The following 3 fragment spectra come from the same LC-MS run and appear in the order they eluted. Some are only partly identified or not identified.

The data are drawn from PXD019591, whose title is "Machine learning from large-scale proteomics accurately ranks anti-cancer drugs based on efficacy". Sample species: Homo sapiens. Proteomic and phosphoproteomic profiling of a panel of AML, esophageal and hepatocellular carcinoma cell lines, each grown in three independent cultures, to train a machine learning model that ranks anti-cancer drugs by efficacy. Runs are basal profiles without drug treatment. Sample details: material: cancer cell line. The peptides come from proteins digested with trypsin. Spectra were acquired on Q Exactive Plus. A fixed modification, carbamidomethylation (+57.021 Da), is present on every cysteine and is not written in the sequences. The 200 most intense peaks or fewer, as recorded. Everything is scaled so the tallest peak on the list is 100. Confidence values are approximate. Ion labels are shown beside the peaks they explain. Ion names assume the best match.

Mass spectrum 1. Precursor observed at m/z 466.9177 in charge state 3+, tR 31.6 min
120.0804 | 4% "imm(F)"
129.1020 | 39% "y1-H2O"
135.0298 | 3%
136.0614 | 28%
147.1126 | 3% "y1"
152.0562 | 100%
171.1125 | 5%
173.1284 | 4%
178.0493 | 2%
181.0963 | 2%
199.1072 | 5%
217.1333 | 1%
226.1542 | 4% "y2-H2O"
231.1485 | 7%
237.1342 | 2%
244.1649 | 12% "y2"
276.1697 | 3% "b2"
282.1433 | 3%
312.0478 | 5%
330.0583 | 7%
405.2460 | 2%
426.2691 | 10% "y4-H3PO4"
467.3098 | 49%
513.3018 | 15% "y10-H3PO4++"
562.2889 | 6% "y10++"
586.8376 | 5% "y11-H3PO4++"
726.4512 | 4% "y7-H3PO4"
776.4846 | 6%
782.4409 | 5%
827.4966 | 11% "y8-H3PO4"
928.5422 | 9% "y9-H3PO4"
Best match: KFPTTATKIS[Phospho]PK
How sure: strong
Modified residues: phosphorylation on S10; Molecular formula: C61H104N15O20P; Mass error: -0.5 ppm; Protein: Protein phosphatase 1 regulatory subunit 12A (PPP1R12A, O14974); Residues the ladder does not order: K1-F2, P3-S10

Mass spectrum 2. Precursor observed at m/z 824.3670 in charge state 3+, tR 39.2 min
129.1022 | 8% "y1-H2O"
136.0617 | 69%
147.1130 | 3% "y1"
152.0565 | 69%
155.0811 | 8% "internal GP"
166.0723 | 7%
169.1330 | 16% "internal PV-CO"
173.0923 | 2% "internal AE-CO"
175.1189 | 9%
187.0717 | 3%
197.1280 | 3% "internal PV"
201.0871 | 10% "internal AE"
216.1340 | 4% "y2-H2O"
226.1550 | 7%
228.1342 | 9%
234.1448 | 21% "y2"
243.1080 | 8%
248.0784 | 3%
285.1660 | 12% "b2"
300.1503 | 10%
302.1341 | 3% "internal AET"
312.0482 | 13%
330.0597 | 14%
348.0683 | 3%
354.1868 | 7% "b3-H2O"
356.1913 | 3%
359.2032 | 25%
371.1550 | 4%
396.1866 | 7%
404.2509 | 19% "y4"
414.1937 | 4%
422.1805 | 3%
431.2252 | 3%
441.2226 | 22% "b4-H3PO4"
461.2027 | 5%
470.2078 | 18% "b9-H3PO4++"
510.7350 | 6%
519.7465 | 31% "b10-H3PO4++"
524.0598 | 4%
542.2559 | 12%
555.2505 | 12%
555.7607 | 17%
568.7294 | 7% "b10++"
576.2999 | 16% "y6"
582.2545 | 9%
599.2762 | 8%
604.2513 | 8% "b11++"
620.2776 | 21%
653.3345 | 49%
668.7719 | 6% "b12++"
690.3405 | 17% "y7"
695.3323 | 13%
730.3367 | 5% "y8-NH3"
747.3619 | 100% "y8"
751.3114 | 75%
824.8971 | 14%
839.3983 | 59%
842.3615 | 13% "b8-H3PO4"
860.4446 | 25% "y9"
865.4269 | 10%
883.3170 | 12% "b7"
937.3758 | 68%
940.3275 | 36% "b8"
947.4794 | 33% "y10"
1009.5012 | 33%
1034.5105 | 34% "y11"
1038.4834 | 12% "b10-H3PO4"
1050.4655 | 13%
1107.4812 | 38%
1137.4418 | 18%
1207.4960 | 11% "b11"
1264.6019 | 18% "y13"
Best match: RQSS[Phospho]PSCGPVAETSSIGNGDGISK
How sure: weak
Other possibilities: RQS[Phospho]SPSCGPVAETSSIGNGDGISK (very weak); RQSSPS[Phospho]CGPVAETSSIGNGDGISK (very weak)
Protein: Mitogen-activated protein kinase kinase kinase kinase 5 (MAP4K5, Q9Y4K4)

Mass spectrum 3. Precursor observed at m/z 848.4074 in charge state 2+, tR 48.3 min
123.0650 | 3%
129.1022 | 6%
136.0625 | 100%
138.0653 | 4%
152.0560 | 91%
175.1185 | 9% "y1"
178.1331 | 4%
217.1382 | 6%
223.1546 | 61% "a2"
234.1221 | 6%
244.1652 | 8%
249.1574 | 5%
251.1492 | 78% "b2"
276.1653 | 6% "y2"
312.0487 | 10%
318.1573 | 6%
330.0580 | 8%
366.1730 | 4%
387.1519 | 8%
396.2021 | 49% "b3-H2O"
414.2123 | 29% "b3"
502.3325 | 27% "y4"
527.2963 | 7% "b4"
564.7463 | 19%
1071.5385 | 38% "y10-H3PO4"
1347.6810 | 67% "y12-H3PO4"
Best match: HLYISS[Phospho]SNPDLITR
How sure: very weak
Other possibilities: HLYISSS[Phospho]NPDLITR (very weak); HLYIS[Phospho]SSNPDLITR (very weak)
Protein: Tyrosine-protein phosphatase non-receptor type 21 (PTPN21, Q16825)